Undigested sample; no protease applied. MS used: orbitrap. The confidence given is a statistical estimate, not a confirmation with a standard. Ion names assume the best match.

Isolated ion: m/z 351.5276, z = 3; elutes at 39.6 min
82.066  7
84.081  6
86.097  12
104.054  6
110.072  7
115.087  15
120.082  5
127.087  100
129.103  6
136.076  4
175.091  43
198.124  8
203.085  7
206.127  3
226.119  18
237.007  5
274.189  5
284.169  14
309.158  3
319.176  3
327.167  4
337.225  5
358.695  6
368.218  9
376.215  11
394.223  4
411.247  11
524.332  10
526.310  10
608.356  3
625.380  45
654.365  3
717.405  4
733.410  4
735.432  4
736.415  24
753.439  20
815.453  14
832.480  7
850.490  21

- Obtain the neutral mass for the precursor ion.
  1051.561 Da, found by subtracting 1.00728 from the m/z and multiplying the difference by 3.

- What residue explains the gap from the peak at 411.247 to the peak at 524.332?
  The gap comes to 113.085. The residue that fits is leucine or isoleucine (L/I), residue mass 113.084.

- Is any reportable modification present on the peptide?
  None to report.

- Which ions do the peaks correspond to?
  {"274.189": "y2", "411.247": "y3", "206.127": "y3^2+", "524.332": "y4", "625.380": "y5", "753.439": "y6", "850.490": "y7", "284.169": "y7^3+", "203.085": "b2", "394.223": "y3-NH3", "608.356": "y5-NH3", "735.432": "y6-H2O", "736.415": "y6-NH3", "368.218": "y6-H2O^2+", "832.480": "y7-H2O", "175.091": "a2", "198.124": "int. PQ-CO", "226.119": "int. PQ", "309.158": "int. PQT-H2O", "327.167": "int. PQT", "733.410": "int. PQTLHR", "86.097": "immonium L/I", "104.054": "immonium M", "110.072": "immonium H"}

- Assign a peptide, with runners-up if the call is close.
  AMPQTLHRV (0.99)